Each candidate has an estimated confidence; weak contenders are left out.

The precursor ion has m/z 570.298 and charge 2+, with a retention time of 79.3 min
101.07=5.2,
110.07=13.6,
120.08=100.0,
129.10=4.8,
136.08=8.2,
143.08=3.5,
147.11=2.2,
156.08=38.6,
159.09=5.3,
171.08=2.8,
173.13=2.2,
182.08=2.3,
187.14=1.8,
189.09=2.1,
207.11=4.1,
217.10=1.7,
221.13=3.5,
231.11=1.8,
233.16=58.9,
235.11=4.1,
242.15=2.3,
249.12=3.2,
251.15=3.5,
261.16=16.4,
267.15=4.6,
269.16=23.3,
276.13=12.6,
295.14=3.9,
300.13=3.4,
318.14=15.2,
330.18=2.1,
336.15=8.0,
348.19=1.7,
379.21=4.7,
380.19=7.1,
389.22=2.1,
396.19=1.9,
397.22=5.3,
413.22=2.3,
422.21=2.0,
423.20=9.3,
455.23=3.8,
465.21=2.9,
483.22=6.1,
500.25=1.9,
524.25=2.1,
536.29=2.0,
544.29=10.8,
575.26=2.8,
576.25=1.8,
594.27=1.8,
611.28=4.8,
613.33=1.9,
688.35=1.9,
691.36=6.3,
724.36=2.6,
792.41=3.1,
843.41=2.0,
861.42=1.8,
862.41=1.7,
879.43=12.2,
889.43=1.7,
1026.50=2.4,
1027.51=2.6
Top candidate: IFSTFFQLH (confidence 0.99)
Modified residues: none; Chemical formula: C57H78N12O13; Cleavages seen: 8 of 8; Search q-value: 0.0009; Taxon: Drosophila melanogaster; Residues the ladder does not order: none
Ion assignments: [(156.08, "y1 +H"), (269.16, "y2 +L"), (397.22, "y3 +Q"), (544.29, "y4 +F"), (691.36, "y5 +F"), (792.41, "y6 +T"), (879.43, "y7 +S"), (1026.50, "y8 +F"), (261.16, "b2 +IF"), (348.19, "b3 +S"), (251.15, "y2-H2O"), (379.21, "y3-H2O"), (380.19, "y3-NH3"), (861.42, "y7-H2O"), (862.41, "y7-NH3"), (330.18, "b3-H2O"), (233.16, "a2"), (171.08, "int(ST-H2O)"), (189.09, "int(ST)"), (207.11, "int(FS-CO)"), (217.10, "int(FS-H2O)"), (221.13, "int(TF-CO)"), (231.11, "int(TF-H2O)"), (235.11, "int(FS)"), (242.15, "int(QL)"), (249.12, "int(TF)"), (267.15, "int(FF-CO)"), (276.13, "int(FQ)"), (295.14, "int(FF)"), (318.14, "int(FST-H2O)"), (336.15, "int(FST)"), (389.22, "int(FQL)"), (396.19, "int(TFF)"), (423.20, "int(FFQ)"), (483.22, "int(FSTF)"), (524.25, "int(TFFQ)"), (536.29, "int(FFQL)"), (101.07, "Imm-Q"), (110.07, "Imm-H"), (120.08, "Imm-F"), (1027.51, "y8 isotope")]

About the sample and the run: The biological material was derived from Drosophila melanogaster. For digestion, trypsin was used. Recorded with HCD fragmentation (instrument: Q Exactive).